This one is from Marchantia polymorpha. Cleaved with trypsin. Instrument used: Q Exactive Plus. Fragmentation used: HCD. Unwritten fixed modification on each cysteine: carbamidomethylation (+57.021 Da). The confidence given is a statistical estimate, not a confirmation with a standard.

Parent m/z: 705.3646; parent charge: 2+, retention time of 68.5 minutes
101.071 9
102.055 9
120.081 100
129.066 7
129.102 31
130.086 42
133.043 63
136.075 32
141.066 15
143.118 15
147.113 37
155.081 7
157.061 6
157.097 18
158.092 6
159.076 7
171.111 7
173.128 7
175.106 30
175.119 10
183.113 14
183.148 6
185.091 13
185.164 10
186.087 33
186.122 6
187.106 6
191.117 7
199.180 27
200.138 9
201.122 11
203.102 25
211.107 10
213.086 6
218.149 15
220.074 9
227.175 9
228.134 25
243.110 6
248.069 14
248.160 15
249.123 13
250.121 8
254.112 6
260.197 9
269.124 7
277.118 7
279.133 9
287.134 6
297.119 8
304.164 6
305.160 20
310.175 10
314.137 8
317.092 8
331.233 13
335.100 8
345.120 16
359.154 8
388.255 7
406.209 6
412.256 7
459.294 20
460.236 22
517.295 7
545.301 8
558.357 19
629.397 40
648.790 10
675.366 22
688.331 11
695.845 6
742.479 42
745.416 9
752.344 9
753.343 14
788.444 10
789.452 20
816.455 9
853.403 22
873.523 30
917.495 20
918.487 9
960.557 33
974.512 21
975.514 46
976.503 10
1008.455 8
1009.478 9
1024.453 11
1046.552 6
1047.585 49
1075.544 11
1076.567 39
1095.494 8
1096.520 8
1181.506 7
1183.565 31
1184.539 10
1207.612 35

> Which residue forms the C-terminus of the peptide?
That is lysine (K).

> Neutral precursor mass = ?
That works out to 1408.715 Da: (m/z − 1.00728) × 2.

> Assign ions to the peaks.
101.07 = imm Q, 129.10 = y1-18, 130.09 = y1-17, 133.04 = imm C(cam), 147.11 = y1, 175.11 = a2, 185.09 = b2-18, 200.14 = y2-18, 201.12 = y2-17, 203.10 = b2, 218.15 = y2, 317.09 = int(CSS-18), 331.23 = y3, 335.10 = int(CSS), 345.12 = b3-18, 412.26 = int(LAVQ), 459.29 = y4, 558.36 = y5, 629.40 = y6, 742.48 = y7, 873.52 = y8, 960.56 = y9, 1047.59 = y10, 1207.61 = y11

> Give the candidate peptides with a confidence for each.
TTCSSMLAVQLAK (high)

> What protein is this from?
ArsA/GET3 Anion-transporting ATPase-like domain-containing protein (AXG93_4542s1390, A0A176W0L7), residues 39 to 51.